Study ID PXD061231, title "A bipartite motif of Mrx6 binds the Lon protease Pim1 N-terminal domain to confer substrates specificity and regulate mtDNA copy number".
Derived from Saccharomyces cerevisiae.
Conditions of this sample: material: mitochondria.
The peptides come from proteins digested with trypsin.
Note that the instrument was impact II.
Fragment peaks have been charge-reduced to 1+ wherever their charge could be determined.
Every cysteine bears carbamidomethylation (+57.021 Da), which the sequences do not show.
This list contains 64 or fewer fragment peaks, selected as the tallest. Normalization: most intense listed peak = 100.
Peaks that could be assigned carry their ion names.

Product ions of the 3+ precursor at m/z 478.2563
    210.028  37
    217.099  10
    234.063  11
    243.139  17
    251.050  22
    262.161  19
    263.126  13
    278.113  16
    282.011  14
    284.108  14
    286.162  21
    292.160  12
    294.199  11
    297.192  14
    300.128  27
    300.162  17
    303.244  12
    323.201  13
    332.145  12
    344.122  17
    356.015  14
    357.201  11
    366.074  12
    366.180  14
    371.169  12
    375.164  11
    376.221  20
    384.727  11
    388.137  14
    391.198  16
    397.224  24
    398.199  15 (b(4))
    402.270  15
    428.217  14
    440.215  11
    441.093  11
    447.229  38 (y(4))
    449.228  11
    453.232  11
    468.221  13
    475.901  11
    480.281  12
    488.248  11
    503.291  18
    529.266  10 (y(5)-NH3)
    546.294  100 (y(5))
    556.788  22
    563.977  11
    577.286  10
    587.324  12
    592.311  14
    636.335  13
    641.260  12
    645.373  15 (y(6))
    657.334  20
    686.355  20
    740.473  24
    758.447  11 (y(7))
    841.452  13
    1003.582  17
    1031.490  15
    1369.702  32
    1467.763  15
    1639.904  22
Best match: NSPVYNIVVANSR 90%
PTMs: none
Molecular formula: C62H101N19O20
Theoretical neutral mass: 1431.7470 Da
Bonds covered: 5 of 12
Source protein: Small ribosomal subunit protein bS16m (MRPS16, Q02608)
Protein positions: 17-29
Residues whose order the peaks leave open: N1-V4, Y5-N6, A10-R13